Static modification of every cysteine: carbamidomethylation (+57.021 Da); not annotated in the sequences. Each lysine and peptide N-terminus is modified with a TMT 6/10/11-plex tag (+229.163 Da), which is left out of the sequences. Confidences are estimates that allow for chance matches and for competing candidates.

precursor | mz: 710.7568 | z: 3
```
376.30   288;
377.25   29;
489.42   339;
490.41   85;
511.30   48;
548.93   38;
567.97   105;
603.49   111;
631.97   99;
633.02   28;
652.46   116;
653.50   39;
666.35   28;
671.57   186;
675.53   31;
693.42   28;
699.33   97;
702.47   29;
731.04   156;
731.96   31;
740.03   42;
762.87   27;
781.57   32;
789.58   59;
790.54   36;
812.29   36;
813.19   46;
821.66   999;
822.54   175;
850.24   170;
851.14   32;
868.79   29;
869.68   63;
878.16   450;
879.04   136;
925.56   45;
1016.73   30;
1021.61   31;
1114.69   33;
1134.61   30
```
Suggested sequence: NELLGTASVNLSNVLK 90%
PTMs: only the fixed ones
Molecular formula: C88[13C]8H166N22[15N]2O29
Error: +1.1 ppm
Backbone bonds with an ion: 6 of 15
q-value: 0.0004
Source protein: NEDD4-like E3 ubiquitin-protein ligase WWP2 (WWP2, O00308)
Residues: 93-108
Neutral mass: 2129.249 Da
Residues the ladder does not order: N1-L4, G5-V9, N10-L11, N13-V14
Interpreted peaks:
821.66: b14++
878.16: b15++
489.42: y2
376.30: y1
671.57: b11++
699.33: b4
490.41: y2 iso1
789.58: y5
548.93: b9-H2O++
790.54: y5 iso1
1114.69: b9
1016.73: y7
377.25: y1 iso1
702.47: y4

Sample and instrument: The sample derives from Homo sapiens. Peptides were generated by digestion with trypsin. Peptides were fragmented with CID and the spectra were recorded on Orbitrap Fusion. MS2 resolution: low (0.5 m/z tolerance).